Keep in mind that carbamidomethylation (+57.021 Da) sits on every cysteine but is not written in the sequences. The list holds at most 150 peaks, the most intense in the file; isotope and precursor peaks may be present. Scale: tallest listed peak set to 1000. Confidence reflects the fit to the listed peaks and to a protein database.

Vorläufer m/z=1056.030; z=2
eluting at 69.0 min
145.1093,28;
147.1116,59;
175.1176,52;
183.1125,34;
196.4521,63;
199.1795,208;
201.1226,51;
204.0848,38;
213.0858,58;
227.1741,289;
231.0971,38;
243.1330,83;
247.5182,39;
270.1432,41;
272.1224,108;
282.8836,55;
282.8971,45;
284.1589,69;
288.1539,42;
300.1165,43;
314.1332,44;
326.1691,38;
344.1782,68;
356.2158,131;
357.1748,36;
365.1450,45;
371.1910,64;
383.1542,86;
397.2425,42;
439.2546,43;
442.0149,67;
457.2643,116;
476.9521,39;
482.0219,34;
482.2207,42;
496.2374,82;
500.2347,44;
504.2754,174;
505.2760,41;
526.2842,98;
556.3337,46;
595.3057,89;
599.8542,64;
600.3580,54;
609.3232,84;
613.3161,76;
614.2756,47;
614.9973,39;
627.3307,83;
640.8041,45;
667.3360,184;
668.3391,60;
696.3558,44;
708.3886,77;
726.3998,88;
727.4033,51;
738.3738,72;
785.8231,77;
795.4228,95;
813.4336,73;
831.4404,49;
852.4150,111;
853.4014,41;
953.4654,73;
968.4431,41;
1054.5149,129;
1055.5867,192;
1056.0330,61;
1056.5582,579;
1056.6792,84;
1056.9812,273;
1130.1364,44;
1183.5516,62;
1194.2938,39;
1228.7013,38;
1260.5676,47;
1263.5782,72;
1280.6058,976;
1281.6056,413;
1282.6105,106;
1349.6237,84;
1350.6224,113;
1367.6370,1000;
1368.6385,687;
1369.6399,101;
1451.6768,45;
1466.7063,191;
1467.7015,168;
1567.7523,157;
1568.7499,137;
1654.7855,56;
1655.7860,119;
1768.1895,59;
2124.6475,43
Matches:
- LLETSTVSPETTNAYGNSVK (99%)
Calculated monoisotopic mass: 2110.0430 Da; Share of listed intensity explained: 66%; Cleavages seen: 14 of 19; Residues whose order the peaks leave open: E10-T11, G16-V19
Marked peaks: 147.1116 -> y1, 183.1125 -> TV-H2O internal, 199.1795 -> a2, 201.1226 -> TV internal, 213.0858 -> ET-H2O internal, 227.1741 -> b2, 231.0971 -> ET internal, 243.1330 -> LE internal, 270.1432 -> STV-H2O internal, 284.1589 -> VSP internal, 288.1539 -> STV internal, 314.1332 -> SPE internal, 326.1691 -> LET-H2O internal, 344.1782 -> LET internal, 356.2158 -> b3, 439.2546 -> b4-H2O, 457.2643 -> b4, 504.2754 -> y5, 505.2760 -> y5+i, 526.2842 -> b5-H2O, 614.2756 -> PETTNA internal, 627.3307 -> b6-H2O, 640.8041 -> y12(2+), 667.3360 -> y6, 668.3391 -> y6+i, 726.3998 -> b7-H2O, 727.4033 -> b7-H2O+i, 738.3738 -> y7, 813.4336 -> b8-H2O, 831.4404 -> b8, 852.4150 -> y8, 953.4654 -> y9, 1183.5516 -> y11, 1263.5782 -> y12-NH3, 1280.6058 -> y12, 1281.6056 -> y12+i, 1282.6105 -> y12+2i, 1349.6237 -> y13-H2O, 1350.6224 -> y13-H2O+i, 1367.6370 -> y13, 1368.6385 -> y13+i, 1369.6399 -> y13+2i, 1466.7063 -> y14, 1467.7015 -> y14+i, 1567.7523 -> y15, 1568.7499 -> y15+i, 1654.7855 -> y16

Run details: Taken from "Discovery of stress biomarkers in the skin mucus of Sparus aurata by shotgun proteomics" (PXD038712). Organism: Sparus aurata. Sample conditions: material: skin mucus; treatment: hypoxia. Protein cleavage by trypsin. Run on Q Exactive.